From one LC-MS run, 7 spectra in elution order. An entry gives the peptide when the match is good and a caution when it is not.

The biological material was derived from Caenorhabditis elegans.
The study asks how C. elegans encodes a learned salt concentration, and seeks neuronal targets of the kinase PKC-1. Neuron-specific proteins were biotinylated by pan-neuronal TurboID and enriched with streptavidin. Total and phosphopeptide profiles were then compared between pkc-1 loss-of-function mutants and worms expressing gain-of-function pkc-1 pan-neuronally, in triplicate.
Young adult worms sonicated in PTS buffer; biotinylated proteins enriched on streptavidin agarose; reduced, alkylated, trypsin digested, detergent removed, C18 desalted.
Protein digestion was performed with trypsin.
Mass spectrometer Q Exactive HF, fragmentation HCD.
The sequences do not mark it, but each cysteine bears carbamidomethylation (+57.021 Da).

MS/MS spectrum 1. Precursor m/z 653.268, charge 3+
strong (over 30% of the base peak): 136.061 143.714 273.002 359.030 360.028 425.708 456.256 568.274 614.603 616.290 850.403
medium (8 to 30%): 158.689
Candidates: {"KS(+79.97)SASTT(+79.97)PTSPHCPSPR": "15%", "KSSAS(+79.97)TT(+79.97)PTSPHCPSPR": "10%", "KS(+79.97)SAS(+79.97)TTPTSPHCPSPR": "10%", "KSS(+79.97)ASTT(+79.97)PTSPHCPSPR": "10%", "something unlisted": "55%"}
Labelled peaks for the first candidate:
y7^2: 425.708
y4: 456.256
y10^2: 568.274
y5: 616.290
y7: 850.403

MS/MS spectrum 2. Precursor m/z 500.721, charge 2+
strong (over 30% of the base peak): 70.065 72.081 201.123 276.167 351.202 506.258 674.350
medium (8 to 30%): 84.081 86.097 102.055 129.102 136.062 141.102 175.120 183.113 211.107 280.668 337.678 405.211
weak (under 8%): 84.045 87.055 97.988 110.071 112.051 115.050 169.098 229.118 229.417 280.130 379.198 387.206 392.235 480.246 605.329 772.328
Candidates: {"EVS(+79.97)VTETR": "99%"}
Labelled peaks:
immonium V: 72.081
immonium E-H2O: 84.045
a1: 102.055
y1: 175.120
a2: 201.123
b2-H2O: 211.107
b2: 229.118
y2: 276.167
y6-H3PO4^2: 337.678
y3: 405.211
y4: 506.258
y5: 605.329
y6-H3PO4: 674.350
y6: 772.328

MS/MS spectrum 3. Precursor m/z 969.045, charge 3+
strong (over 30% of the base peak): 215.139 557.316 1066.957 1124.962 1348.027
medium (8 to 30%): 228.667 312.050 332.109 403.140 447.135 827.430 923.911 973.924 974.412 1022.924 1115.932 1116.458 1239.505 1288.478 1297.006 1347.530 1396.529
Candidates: {"ITDDDDGETEEADGGETTENSS(+79.97)PERR": "50%", "something unlisted": "50%"}
Labelled peaks:
b2: 215.139
internal-TDD: 332.109
internal-TDDD: 447.135
y4: 557.316
y18-H3PO4^2: 973.924
y18^2: 1022.924
y20-H3PO4^2: 1066.957
y20^2: 1115.932
y10-NH3: 1239.505
y23^2: 1288.478
y24-H3PO4^2: 1297.006
y25-H3PO4^2: 1347.530
y25-H3PO4^2+i: 1348.027
y25^2: 1396.529

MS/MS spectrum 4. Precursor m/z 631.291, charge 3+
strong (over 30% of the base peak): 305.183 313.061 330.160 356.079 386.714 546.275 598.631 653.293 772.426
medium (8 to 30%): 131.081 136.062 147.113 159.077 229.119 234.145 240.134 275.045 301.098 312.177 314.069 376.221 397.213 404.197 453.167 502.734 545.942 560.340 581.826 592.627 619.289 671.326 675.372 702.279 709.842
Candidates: {"SASHDRT(+79.97)PSTPDAIAASK": "40%", "SAS(+79.97)HDRTPSTPDAIAASK": "25%", "SASHDRTPST(+79.97)PDAIAASK": "15%", "SASHDRTPS(+79.97)TPDAIAASK": "15%"}
Labelled peaks for the first candidate:
a2: 131.081
y1: 147.113
b2: 159.077
y2: 234.145
y3: 305.183
y4: 376.221
y8^2: 386.714
y6: 560.340
parent-H3PO4^3: 598.631
b13-H3PO4^2: 653.293
y7: 675.372
b13^2: 702.279
b14-H3PO4^2: 709.842
y8: 772.426

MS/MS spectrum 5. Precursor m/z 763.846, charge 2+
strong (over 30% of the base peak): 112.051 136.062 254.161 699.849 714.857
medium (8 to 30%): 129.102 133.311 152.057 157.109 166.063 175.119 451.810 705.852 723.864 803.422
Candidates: {"RPSTS(+79.97)DGIVETER": "40%", "RPS(+79.97)TSDGIVETER": "35%", "RPST(+79.97)SDGIVETER": "15%"}
Labelled peaks for the first candidate:
y1-H2O: 157.109
y1: 175.119
b2: 254.161
parent-H3PO4^2: 714.857
y7: 803.422

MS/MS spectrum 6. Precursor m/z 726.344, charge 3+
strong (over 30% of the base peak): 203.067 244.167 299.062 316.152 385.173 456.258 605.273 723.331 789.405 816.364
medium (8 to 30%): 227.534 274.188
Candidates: {"SDISVETANATSGKPNPPS(+79.97)PK": "90%"}
Labelled peaks:
b2: 203.067
y2: 244.167
b3: 316.152
b4-H2O: 385.173
y5: 605.273
y16-H3PO4^2: 789.405
y7: 816.364

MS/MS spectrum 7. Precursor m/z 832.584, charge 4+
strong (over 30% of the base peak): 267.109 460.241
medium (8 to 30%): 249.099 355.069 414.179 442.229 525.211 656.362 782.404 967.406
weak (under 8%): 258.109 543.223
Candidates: {"EHFEPEDDHS(+79.97)HVVGSQEYSASGS(+79.97)PVPSEK": "25%", "EHFEPEDDHSHVVGSQEYS(+79.97)ASGS(+79.97)PVPSEK": "20%", "EHFEPEDDHSHVVGS(+79.97)QEYSASGS(+79.97)PVPSEK": "20%", "EHFEPEDDHSHVVGSQEY(+79.97)SASGS(+79.97)PVPSEK": "15%", "something unlisted": "20%"}
Labelled peaks for the first candidate:
b2-H2O: 249.099
internal-QE: 258.109
b2: 267.109
b3: 414.179
y4-H2O: 442.229
y4: 460.241
b4-H2O: 525.211
b4: 543.223
y6: 656.362
y8-H3PO4: 782.404
y9: 967.406